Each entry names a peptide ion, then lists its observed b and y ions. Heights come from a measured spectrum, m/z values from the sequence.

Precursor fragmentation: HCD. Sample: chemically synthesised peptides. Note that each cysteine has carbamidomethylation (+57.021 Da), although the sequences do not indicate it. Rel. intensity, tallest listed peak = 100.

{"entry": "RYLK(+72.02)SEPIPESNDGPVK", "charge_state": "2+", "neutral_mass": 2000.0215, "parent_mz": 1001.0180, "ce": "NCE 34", "mz": [147.113, 343.234, 400.255, 515.282, 716.357, 720.404, 849.446, 942.453, 1059.583, 1152.589, 1285.679, 1486.754, 1601.781, 1658.802], "ab": [22.1, 12.1, 94.3, 15.1, 20.9, 14.1, 34.0, 66.6, 100.0, 18.9, 36.3, 11.7, 75.5, 27.4], "annotation": ["y1", "y3", "y4", "y5", "y7", "b5", "b6", "y9", "b8", "y11", "b10", "b12", "b13", "b14"]}

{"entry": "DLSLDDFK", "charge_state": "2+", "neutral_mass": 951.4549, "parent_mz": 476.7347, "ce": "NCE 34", "mz": [147.113, 229.118, 294.181, 316.150, 319.163, 409.208, 524.235, 637.319, 724.351], "ab": [26.9, 28.1, 79.2, 11.7, 1.1, 21.2, 31.8, 19.6, 100.0], "annotation": ["y1", "b2", "y2", "b3", "y5++", "y3", "y4", "y5", "y6"]}

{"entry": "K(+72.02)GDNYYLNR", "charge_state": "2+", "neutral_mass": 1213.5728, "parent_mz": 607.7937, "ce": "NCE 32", "mz": [175.119, 258.145, 289.162, 364.690, 373.172, 402.246, 421.711, 487.215, 565.309, 650.278, 728.373, 813.341, 842.416, 926.425, 957.442, 1014.464], "ab": [34.2, 37.4, 42.8, 0.6, 30.8, 46.5, 1.0, 13.6, 78.1, 13.5, 50.4, 3.8, 38.8, 1.9, 46.6, 100.0], "annotation": ["y1", "b2", "y2", "y5++", "b3", "y3", "y6++", "b4", "y4", "b5", "y5", "b6", "y6", "b7", "y7", "y8"]}

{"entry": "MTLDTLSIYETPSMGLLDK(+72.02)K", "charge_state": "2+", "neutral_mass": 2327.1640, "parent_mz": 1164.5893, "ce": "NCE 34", "mz": [147.113, 233.095, 346.180, 347.229, 461.206, 462.256, 562.254, 575.340, 675.338, 688.424, 745.445, 762.370, 876.486, 963.518, 1038.518, 1060.571, 1161.618, 1290.661, 1453.724, 1566.808, 1653.840, 1766.924], "ab": [14.6, 22.6, 7.9, 59.2, 18.1, 25.5, 19.3, 30.2, 8.0, 10.0, 38.8, 6.1, 19.7, 12.9, 2.7, 100.0, 42.6, 19.7, 49.1, 11.9, 19.7, 3.1], "annotation": ["y1", "b2", "b3", "y2", "b4", "y3", "b5", "y4", "b6", "y5", "y6", "b7", "y7", "y8", "b9", "y9", "y10", "y11", "y12", "y13", "y14", "y15"]}

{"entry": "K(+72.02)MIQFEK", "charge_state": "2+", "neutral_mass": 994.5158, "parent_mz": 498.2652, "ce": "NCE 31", "mz": [147.113, 276.155, 332.164, 332.687, 423.224, 445.248, 551.282, 573.307, 664.366, 720.375, 795.407, 849.417], "ab": [58.5, 26.9, 40.3, 0.5, 45.2, 21.1, 30.1, 8.5, 100.0, 8.0, 54.9, 1.4], "annotation": ["y1", "y2", "b2", "y5++", "y3", "b3", "y4", "b4", "y5", "b5", "y6", "b6"]}

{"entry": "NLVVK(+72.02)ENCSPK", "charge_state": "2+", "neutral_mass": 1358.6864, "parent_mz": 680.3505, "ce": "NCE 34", "mz": [147.113, 228.134, 244.166, 327.203, 378.219, 426.271, 755.430], "ab": [90.2, 100.0, 32.6, 54.6, 20.8, 58.8, 56.1], "annotation": ["y1", "b2", "y2", "b3", "b6++", "b4", "b6"]}

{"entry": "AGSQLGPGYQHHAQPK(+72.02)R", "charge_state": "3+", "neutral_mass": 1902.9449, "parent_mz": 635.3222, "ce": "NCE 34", "mz": [129.066, 175.119, 216.098, 344.156, 404.725, 457.241, 472.288, 473.254, 514.262, 537.284, 600.346, 618.815, 647.326, 671.383, 695.852, 716.839, 724.363, 780.905, 808.442, 945.501, 1073.560, 1236.623, 1293.645, 1447.719], "ab": [9.1, 9.7, 18.3, 8.4, 7.8, 4.6, 28.3, 5.9, 1.3, 2.1, 9.4, 4.3, 12.7, 27.4, 55.9, 1.2, 100.0, 34.9, 32.0, 23.8, 7.1, 1.8, 2.6, 0.9], "annotation": ["b2", "y1", "b3", "b4", "y6++", "b5", "y3", "y7++", "b6", "y8++", "y4", "y9++", "y10++", "y5", "y11++", "b14++", "y12++", "y13++", "y6", "y7", "y8", "y9", "y10", "y12"]}

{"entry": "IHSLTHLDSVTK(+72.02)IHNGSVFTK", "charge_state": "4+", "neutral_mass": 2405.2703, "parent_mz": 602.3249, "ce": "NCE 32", "mz": [147.113, 248.160, 251.150, 297.156, 319.679, 338.182, 395.229, 445.230, 451.266, 459.246, 552.302, 552.314, 581.329, 602.820, 618.995, 638.351, 671.357, 689.373, 702.878, 719.383, 745.404, 752.394, 802.918, 889.453, 1002.537, 1006.532, 1202.653, 1303.700], "ab": [92.7, 8.5, 52.6, 11.5, 11.2, 7.1, 27.7, 40.5, 17.6, 13.6, 31.7, 31.7, 10.3, 100.0, 12.6, 27.4, 12.4, 20.5, 12.0, 63.2, 3.0, 16.2, 22.3, 44.7, 48.7, 7.5, 14.5, 13.0], "annotation": ["y1", "y2", "b2", "y8+++", "y6++", "b3", "y3", "y8++", "b4", "b8++", "b14+++", "b5", "y5", "b11++", "y16+++", "y6", "b18+++", "b6", "b12++", "y19+++", "y13++", "y7", "y14++", "y8", "y9", "b18++", "y10", "y11"]}

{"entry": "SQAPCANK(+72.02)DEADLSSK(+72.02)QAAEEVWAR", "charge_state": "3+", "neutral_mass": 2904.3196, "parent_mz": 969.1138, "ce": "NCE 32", "mz": [175.119, 216.098, 246.156, 287.135, 432.235, 530.265, 531.304, 544.218, 630.323, 660.346, 789.389, 831.410, 860.426, 866.929, 923.910, 931.450, 931.463, 1059.522, 1188.019, 1244.521, 1259.638, 1330.593, 1346.670, 1433.702, 1976.920], "ab": [95.3, 63.1, 23.1, 29.3, 45.2, 26.6, 19.6, 2.0, 43.1, 38.4, 47.7, 4.4, 87.8, 6.8, 18.4, 97.9, 97.9, 100.0, 6.5, 9.4, 41.7, 6.5, 27.0, 13.1, 13.9], "annotation": ["y1", "b2", "y2", "b3", "y3", "y9++", "y4", "b5", "y10++", "y5", "y6", "y14++", "y7", "y15++", "b16++", "y16++", "y8", "y9", "b21++", "b11", "y10", "b23++", "y11", "y12", "y17"]}

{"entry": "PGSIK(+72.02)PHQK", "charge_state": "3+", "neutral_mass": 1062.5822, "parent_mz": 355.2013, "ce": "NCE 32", "mz": [147.113, 155.081, 206.619, 242.114, 255.145, 275.171, 278.160, 355.198, 355.203, 395.216, 411.745, 412.230, 455.261, 459.246, 483.772, 509.283, 555.314, 652.366, 709.399, 789.425, 822.483], "ab": [6.3, 8.8, 0.8, 7.6, 5.3, 14.1, 0.9, 100.0, 100.0, 2.7, 3.5, 13.3, 6.1, 3.7, 14.3, 42.5, 3.6, 0.5, 11.8, 0.2, 1.6], "annotation": ["y1", "b2", "y3++", "b3", "y4++", "y2", "b5++", "b4", "y5++", "b7++", "y6++", "y3", "y7++", "b8++", "y8++", "y4", "b5", "b6", "y5", "b7", "y6"]}

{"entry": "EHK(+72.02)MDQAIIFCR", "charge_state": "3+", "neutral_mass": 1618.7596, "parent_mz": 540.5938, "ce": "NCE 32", "mz": [175.119, 267.109, 456.698, 467.225, 482.218, 513.240, 598.265, 708.386, 713.292, 841.351, 912.388, 1025.472], "ab": [100.0, 20.3, 18.6, 78.8, 38.8, 4.7, 13.3, 10.2, 21.9, 26.0, 46.2, 4.9], "annotation": ["y1", "b2", "b7++", "b3", "y3", "b8++", "b4", "y5", "b5", "b6", "b7", "b8"]}

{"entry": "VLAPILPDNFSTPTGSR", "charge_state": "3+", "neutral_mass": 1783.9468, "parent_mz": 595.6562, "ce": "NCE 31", "mz": [175.119, 210.614, 213.160, 259.140, 262.151, 284.197, 309.664, 319.172, 420.220, 494.334, 517.273, 541.249, 589.775, 607.418, 618.321, 646.318, 704.471, 705.353, 751.386, 786.904, 843.446, 852.421, 933.540, 966.464, 1080.609, 1081.491, 1167.641, 1178.544, 1291.628, 1404.712], "ab": [40.0, 1.0, 88.1, 38.2, 9.5, 21.5, 3.5, 11.4, 17.7, 17.6, 100.0, 0.7, 17.7, 17.9, 38.0, 2.2, 0.9, 77.8, 4.5, 1.9, 0.2, 7.6, 7.4, 5.8, 0.6, 4.4, 3.1, 15.9, 1.3, 0.6], "annotation": ["y1", "y4++", "b2", "y5++", "y2", "b3", "y6++", "y3", "y4", "b5", "y5", "y10++", "y11++", "b6", "y6", "y12++", "b7", "y7", "y14++", "y15++", "y16++", "y8", "b9", "y9", "b10", "y10", "b11", "y11", "y12", "y13"]}

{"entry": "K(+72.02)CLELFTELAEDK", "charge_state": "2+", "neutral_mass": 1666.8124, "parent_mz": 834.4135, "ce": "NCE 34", "mz": [147.113, 262.140, 391.182, 462.219, 575.304, 603.807, 704.346, 734.355, 805.394, 863.433, 952.462, 1065.546, 1194.589, 1307.673], "ab": [26.5, 60.2, 33.3, 92.0, 70.8, 70.8, 38.3, 1.6, 81.0, 32.1, 98.8, 78.2, 82.5, 100.0], "annotation": ["y1", "y2", "y3", "y4", "y5", "b9++", "y6", "y12++", "y7", "b6", "y8", "y9", "y10", "y11"]}